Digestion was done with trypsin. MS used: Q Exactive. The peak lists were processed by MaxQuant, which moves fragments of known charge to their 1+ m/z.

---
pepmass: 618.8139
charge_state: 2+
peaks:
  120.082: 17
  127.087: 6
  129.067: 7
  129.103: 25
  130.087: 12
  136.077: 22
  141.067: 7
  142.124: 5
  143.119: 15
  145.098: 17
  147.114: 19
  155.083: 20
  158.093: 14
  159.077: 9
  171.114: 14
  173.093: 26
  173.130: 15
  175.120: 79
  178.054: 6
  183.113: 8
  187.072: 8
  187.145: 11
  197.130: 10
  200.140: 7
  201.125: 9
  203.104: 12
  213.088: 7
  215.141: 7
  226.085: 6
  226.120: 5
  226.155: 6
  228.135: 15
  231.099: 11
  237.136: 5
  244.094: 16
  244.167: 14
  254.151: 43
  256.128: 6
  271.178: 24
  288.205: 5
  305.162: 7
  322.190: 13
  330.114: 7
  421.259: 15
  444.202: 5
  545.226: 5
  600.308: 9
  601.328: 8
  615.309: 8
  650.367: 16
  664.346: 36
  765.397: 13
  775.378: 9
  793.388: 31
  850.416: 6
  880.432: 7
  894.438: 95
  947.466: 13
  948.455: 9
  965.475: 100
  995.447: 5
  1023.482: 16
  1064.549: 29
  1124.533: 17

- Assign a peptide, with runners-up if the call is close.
  ATVATENEVFR
Posterior probability: 0.99
Close rivals: none in contention

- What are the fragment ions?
  120.082 = Imm-F; 143.119 = internal VA-CO; 145.098 = a2; 155.083 = b2-H2O; 158.093 = y1-NH3; 171.114 = internal VA; 173.093 = b2; 173.130 = internal TV-CO; 175.120 = y1; 183.113 = internal TV-H2O; 201.125 = internal TV; 203.104 = internal TE-CO; 213.088 = internal TE-H2O; 226.085 = internal EN-H2O; 231.099 = internal TE; 244.094 = internal EN; 244.167 = a3; 254.151 = b3-H2O; 305.162 = y2-NH3; 322.190 = y2; 421.259 = y3; 664.346 = y5; 775.378 = y6-H2O; 793.388 = y6; 894.438 = y7; 947.466 = y8-H2O; 948.455 = y8-NH3; 965.475 = y8; 1064.549 = y9

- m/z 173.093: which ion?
  The identity of the m/z 173.093 peak is b2: the first 2 residues (AT), charge 1+.